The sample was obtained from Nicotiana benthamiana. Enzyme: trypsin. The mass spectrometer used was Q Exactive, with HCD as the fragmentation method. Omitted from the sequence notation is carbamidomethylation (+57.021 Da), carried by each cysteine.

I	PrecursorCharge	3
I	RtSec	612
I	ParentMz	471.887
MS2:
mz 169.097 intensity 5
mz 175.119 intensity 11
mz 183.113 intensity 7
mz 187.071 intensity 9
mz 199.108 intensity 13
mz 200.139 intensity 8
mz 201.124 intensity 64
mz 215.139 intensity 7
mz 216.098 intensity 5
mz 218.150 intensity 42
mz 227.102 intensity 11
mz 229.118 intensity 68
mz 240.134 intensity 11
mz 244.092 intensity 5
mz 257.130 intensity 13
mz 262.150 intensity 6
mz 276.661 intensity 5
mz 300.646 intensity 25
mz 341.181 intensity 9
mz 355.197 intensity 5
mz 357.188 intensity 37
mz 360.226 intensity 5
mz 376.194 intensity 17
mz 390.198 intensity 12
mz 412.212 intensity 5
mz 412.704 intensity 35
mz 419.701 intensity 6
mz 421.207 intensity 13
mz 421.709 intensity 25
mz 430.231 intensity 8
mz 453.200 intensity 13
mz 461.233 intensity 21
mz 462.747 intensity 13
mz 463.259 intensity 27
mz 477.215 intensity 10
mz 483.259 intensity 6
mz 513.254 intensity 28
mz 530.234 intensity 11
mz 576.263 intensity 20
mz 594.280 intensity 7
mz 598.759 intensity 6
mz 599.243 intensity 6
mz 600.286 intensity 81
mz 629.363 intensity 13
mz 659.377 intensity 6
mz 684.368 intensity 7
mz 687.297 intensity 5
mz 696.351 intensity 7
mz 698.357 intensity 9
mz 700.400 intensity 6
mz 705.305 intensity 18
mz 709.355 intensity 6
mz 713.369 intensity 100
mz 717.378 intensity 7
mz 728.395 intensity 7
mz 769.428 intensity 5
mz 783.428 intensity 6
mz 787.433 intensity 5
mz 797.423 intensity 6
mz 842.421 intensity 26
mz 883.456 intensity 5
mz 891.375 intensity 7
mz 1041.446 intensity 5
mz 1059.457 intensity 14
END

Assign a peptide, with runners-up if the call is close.
PEKPAGEEDAGDAK
Probability: 0.99

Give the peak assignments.
- b3-H2O++, 169.10
- a2+, 199.11
- y2-H2O+, 200.14
- y2-NH3+, 201.12
- y2+, 218.15
- b2+, 227.10
- DAG internal, 244.09
- b5++, 262.15
- b3+, 355.20
- y4+, 390.20
- b8++, 419.70
- y5+, 461.23
- b9++, 477.22
- y11++, 530.23
- y6+, 576.26
- y12++, 594.28
- b12++, 598.76
- y7-H2O+, 687.30
- y7+, 705.31
- b7+, 709.36
- y9+, 891.38
- y11-H2O+, 1041.45
- y11+, 1059.46

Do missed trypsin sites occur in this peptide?
No missed sites.

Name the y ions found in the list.
y2, y4, y5, y6, y7, y9, y11 and y12.